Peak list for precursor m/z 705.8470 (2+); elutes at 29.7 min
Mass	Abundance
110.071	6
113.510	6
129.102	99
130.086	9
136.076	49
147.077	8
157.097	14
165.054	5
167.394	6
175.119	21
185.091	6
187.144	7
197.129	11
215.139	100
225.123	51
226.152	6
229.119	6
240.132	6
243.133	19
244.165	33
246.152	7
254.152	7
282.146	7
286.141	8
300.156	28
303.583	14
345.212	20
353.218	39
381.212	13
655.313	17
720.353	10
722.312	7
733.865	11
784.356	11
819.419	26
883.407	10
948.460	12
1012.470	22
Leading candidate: ELGVEVEYM[Oxidation]TPK (prob. 99%)
Formula: C62H99N13O22S | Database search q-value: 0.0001 | Species: Pyrococcus furiosus | Neutral mass: 1409.679 Da | Residues the ladder does not order: E1-L2, Y8-M9, P11-K12
Peak labels: y1-H2O (129.102), y1-NH3 (130.086), immonium Y (136.076), int GV (157.097), a2 (215.139), b2-H2O (225.123), int VE (229.119), b2 (243.133), y2 (244.165), b3-H2O (282.146), int GVE (286.141), b3 (300.156), y3 (345.212), b4-H2O (381.212), y5 (655.313), y6-CH4SO (720.353), y6 (784.356), y7-CH4SO (819.419), y7 (883.407), y8-CH4SO (948.460), y8 (1012.470)

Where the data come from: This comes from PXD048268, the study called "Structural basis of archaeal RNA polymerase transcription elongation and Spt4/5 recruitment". Sample species: Pyrococcus furiosus. Sample details: material: His-tag affinity eluate from cell lysate; genotype: His-tagged rpoD (RNA polymerase subunit D); treatment: pulldown bait: His-tagged RNA polymerase; time: 12 hours growth; medium: half-strength SME with yeast extract, peptone, pyruvate; setting: 95 °C, anaerobic. The protein sample was treated with trypsin for digestion. Spectrometer: Q Exactive HF.